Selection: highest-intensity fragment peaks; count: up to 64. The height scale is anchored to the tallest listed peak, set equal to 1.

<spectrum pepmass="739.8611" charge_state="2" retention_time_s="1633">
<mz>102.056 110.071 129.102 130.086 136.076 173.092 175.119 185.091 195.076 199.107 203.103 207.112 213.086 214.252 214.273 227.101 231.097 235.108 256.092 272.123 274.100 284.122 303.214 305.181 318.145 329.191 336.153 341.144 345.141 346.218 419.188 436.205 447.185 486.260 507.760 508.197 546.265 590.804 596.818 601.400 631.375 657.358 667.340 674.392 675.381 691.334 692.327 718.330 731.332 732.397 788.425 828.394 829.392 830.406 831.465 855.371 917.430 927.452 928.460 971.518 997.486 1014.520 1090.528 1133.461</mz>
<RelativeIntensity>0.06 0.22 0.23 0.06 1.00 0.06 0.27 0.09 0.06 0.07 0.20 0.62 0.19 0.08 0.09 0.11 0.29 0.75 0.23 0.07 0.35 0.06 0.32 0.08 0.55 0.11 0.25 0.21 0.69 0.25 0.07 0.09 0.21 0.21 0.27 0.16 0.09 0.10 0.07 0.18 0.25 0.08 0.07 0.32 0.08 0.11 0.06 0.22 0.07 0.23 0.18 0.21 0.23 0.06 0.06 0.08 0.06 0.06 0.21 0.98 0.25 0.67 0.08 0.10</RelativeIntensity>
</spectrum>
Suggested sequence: YATEPENPTK(+43.01)SAK (high)
Mods: carbamylation on K10
Error: +1.9 ppm
Explained intensity: 42%
Bond coverage: 6 of 12
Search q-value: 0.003
From protein: Large ribosomal subunit protein uL22 (DPMN_110398, A0A9D4KBY9)
Assignments: y3 = 305.18 | y6 = 674.39 | y7 = 788.43 | y9 = 1014.52 | y9++ = 507.76 | b2 = 235.11 | b3 = 336.15 | y1-H2O = 129.10 | y1-NH3 = 130.09 | y6-NH3 = 657.36 | y9-NH3 = 997.49 | b3-H2O = 318.15 | b4-H2O = 447.19 | a2 = 207.11 | int. PEN = 341.14 | imm(E) = 102.06 | imm(Y) = 136.08

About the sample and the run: The sample derives from Dreissena polymorpha. Proteins were subjected to digestion with trypsin. Mass spectrometer: Q Exactive HF.